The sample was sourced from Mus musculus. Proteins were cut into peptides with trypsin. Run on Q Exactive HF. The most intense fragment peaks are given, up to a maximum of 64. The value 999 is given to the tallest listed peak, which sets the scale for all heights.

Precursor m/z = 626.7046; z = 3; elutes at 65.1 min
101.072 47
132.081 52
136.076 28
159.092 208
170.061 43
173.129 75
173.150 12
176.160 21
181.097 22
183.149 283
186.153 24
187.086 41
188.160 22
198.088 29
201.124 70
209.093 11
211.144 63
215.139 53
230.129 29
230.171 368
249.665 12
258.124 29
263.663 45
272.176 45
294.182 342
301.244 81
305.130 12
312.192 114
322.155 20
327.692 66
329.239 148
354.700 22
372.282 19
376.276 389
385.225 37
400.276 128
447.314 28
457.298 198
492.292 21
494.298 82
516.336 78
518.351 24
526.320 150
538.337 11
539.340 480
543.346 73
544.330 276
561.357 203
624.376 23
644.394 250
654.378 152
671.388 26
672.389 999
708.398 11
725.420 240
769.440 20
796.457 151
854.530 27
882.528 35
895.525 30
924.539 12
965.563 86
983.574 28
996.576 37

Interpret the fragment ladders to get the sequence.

A neutral mass of 1877.092 Da follows from the precursor at m/z 626.7046 with charge 3+.

y series (read from the C-terminus; start 19.018, water plus a proton):
y1 376.276: +357.258 = K(+229.16)
y2 539.340: +163.064 = Y
y3 725.420: +186.080 = W
y4 796.457: +71.037 = A
y5 895.525: +99.068 = V
y6 996.576: +101.051 = T
Intact peptide (MH+) less the final y ion: 881.52 = residues not identified by this step

In the b series, reading runs from the N-terminus and begins at a proton (1.007):
b1 329.239: +328.232 = V with the terminal +229.16
b2 400.276: +71.037 = A
b3 457.298: +57.022 = G
b4 544.330: +87.032 = S
b5 672.389: +128.059 = Q
b6 769.440: +97.051 = P
b7 882.528: +113.088 = L/I
b8 983.574: +101.046 = T

This spectrum was matched to [+229.1629]-VAGSQPITVAWYK[+229.1629], which has a computed mass of 1877.082 Da. Note that the steps do not separate L from I.

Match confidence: 99%
Assignments: 376.276 -> y1, 539.340 -> y2, 725.420 -> y3, 796.457 -> y4, 895.525 -> y5, 996.576 -> y6, 329.239 -> b1, 400.276 -> b2, 457.298 -> b3, 544.330 -> b4, 672.389 -> b5, 769.440 -> b6, 882.528 -> b7, 983.574 -> b8, 708.398 -> y3-NH3, 354.700 -> y3-NH3++, 526.320 -> b4-H2O, 654.378 -> b5-H2O, 965.563 -> b8-H2O, 301.244 -> a1, 372.282 -> a2, 516.336 -> a4, 644.394 -> a5, 854.530 -> a7, 173.129 -> internal TV-CO, 183.149 -> internal PI-CO, 201.124 -> internal TV, 211.144 -> internal PI, 215.139 -> internal IT, 230.129 -> internal AW-CO, 258.124 -> internal AW, 294.182 -> internal PIT-H2O, 312.192 -> internal PIT, 101.072 -> Imm-Q, 136.076 -> Imm-Y, 159.092 -> Imm-W, 230.171 -> intact tag